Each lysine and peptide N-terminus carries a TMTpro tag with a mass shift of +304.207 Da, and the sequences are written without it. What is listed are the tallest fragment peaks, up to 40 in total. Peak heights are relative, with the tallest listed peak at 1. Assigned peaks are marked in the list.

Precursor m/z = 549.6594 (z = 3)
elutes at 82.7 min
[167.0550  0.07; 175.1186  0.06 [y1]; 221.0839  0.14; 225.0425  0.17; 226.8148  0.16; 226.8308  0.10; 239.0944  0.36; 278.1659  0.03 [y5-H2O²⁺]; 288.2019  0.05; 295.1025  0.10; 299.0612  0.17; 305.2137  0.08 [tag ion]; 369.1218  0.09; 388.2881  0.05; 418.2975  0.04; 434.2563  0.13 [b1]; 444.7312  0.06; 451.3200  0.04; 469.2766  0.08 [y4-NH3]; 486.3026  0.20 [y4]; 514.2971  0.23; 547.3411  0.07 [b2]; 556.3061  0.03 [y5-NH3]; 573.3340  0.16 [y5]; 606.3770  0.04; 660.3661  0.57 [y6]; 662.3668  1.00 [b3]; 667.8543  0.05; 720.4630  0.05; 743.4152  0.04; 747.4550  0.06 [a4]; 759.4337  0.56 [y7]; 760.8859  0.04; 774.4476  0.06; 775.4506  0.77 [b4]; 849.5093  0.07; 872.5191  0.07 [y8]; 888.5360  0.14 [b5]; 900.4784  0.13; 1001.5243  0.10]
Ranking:
1) EIDLIVSSPLTR	leaning
2) ELDLIVSSPLTR	doubtful
The I/L forms fit the peaks equally well.
Observed mass: 1645.956 Da

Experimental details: The sample derives from Bdellovibrio bacteriovorus HD100. The sample: strain: HD100 and K-12 MG1655; material: cell pellet; genotype: wild type; medium: Ca/HEPES buffer. Digestion protease: trypsin. Spectrometer: Orbitrap Fusion Lumos.